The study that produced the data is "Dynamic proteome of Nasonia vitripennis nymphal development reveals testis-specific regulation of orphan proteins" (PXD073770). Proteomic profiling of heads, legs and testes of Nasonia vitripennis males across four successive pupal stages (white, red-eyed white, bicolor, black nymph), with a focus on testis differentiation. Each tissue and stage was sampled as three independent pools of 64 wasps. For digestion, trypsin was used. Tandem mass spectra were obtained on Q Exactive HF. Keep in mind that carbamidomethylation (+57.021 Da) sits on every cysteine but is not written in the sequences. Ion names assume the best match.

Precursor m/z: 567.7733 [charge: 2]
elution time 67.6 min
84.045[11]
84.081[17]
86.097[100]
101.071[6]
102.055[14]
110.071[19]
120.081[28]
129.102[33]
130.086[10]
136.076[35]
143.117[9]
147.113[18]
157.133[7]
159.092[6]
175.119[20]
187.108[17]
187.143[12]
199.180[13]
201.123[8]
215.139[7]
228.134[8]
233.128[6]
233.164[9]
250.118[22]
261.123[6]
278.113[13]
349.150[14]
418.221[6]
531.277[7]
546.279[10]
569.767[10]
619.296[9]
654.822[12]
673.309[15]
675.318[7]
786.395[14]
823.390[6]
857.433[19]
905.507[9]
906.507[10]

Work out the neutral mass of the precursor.
Multiplying (m/z − 1.00728) by 2 gives a neutral mass of 1133.532 Da.

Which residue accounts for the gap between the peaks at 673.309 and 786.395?
Observed difference: 113.086. Matching residue: leucine or isoleucine (L/I). Residue mass: 113.084.

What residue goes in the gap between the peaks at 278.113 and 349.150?
Measured gap 71.037 versus residue mass 71.037: a match to alanine (A).

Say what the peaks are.
86.097 imm(L/I); 120.081 imm(F); 136.076 imm(Y); 175.119 y1; 250.118 a2; 278.113 b2; 349.150 b3; 673.309 y5; 786.395 y6; 857.433 y7

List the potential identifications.
NYALGFYMR
Match confidence: confident